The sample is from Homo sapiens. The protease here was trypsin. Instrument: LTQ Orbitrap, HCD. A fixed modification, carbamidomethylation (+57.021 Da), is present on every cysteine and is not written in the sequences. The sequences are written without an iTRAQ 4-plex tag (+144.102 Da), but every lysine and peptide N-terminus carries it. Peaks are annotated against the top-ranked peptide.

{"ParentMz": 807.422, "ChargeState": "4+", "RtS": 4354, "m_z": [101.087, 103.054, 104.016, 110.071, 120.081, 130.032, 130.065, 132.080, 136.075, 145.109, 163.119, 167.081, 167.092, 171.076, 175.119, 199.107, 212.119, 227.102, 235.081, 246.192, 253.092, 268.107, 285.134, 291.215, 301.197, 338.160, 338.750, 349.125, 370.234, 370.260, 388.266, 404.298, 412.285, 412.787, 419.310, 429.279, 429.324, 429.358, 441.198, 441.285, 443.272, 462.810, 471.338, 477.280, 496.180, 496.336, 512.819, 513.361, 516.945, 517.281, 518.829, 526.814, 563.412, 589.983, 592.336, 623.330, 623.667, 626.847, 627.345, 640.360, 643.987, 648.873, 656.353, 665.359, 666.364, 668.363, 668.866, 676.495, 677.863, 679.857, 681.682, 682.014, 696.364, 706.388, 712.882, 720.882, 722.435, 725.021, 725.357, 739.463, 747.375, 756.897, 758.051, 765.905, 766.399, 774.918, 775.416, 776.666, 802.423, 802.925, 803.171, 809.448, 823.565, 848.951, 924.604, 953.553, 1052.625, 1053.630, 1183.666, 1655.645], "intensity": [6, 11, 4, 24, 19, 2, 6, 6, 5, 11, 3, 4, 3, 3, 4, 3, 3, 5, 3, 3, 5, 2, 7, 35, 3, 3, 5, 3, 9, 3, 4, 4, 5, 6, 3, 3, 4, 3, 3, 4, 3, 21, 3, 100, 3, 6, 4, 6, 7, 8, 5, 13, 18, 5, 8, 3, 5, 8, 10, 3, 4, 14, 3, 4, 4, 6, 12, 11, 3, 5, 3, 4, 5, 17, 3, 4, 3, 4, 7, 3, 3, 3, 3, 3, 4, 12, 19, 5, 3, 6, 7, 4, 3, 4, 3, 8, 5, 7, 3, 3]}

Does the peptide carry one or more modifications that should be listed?
Yes. Modification entry: oxidation on M9.

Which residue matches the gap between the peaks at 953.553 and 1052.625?
The difference is 99.072, which corresponds to valine (V), residue mass 99.068.

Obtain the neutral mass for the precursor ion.
Subtract 1.00728 from the m/z and multiply the result by 4: 3225.659 Da.

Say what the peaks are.
291.215 y1 +K; 563.412 y2 +K; 676.495 y3 +L; 338.750 y3^2; 823.565 y4 +F; 412.285 y4^2; 924.604 y5 +T; 462.810 y5^2; 648.873 y8^2 +NEE; 706.388 y9^2 +D; 774.918 y10^2 +H; 516.945 y10^3; 623.330 y13^3 +TAF; 513.361 b3 +LVR; 739.463 b5 +PE; 370.234 b5^2; 953.553 b7 +VD; 477.280 b7^2; 1052.625 b8 +V; 526.814 b8^2; 766.399 b12^2; 640.360 y8-17^2; 765.905 y10-18^2; 496.336 b3-17; 722.435 b5-17; 802.925 precursor-18^4; 803.171 precursor-17^4; 199.107 PE-28 internal; 227.102 PE internal; 253.092 HD internal; 285.134 FH internal; 441.198 PEVD internal; 496.180 HDNE internal; 110.071 immonium H; 120.081 immonium F; 145.109 cleaved tag; 517.281 y10^3 M+1; 623.667 y13^3 M+1; 775.416 y10^2 M+1

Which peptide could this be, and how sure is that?
#1 LVRPEVDVM[Oxidation]CTAFHDNEETFLKK 98%

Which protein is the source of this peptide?
Albumin (ALB, P02768), residues 139 to 161.